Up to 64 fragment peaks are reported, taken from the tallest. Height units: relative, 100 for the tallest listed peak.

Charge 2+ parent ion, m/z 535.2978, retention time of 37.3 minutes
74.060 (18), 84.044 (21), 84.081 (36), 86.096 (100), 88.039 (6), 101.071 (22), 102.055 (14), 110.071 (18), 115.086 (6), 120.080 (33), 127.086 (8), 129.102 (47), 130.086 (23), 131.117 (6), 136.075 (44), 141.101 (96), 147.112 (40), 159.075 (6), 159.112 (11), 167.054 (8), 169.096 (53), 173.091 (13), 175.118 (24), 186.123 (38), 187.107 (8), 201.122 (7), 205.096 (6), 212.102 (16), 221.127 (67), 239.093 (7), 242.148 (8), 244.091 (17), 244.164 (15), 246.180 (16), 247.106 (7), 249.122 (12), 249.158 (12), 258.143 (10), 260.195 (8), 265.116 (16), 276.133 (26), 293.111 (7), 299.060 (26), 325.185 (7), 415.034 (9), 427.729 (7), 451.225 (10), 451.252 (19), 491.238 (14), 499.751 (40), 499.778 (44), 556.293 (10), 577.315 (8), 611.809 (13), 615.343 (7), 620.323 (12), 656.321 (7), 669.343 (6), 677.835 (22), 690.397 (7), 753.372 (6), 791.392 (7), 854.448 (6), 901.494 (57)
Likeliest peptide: APPNLTTEVK (very strong)
Mods: none; Calculated mass: 1068.5815 Da; Precursor error: -0.4 ppm; Matched intensity: 47%; Cleavages seen: 6 of 9; From protein: Elongation factor 1-alpha (LOC115578801, A0A671YY60); Organism: Sparus aurata; Measured neutral mass: 1068.581 Da; Peptide ends: one end was not made by the enzyme
Fragment annotation: 147.112 (y1), 246.180 (y2), 577.315 (y5), 690.397 (y6), 901.494 (y8), 451.252 (y8^2), 499.778 (y9^2), 169.096 (b2), 129.102 (y1-H2O), 130.086 (y1-NH3), 141.101 (a2), 325.185 (internal-PNL), 656.321 (internal-PNLTTE), 74.060 (immonium T), 84.044 (immonium E-H2O), 84.081 (immonium K-NH3), 86.096 (immonium L/I), 102.055 (immonium E)

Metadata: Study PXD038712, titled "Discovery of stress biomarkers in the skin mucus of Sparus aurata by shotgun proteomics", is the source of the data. Material from Sparus aurata was analysed. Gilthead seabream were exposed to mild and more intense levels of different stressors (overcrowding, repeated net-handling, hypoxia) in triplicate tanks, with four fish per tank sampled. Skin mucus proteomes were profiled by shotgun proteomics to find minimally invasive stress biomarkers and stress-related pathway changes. The sample: material: skin mucus; treatment: hypoxia. Protease for the digest: trypsin. The peptides were measured on Q Exactive.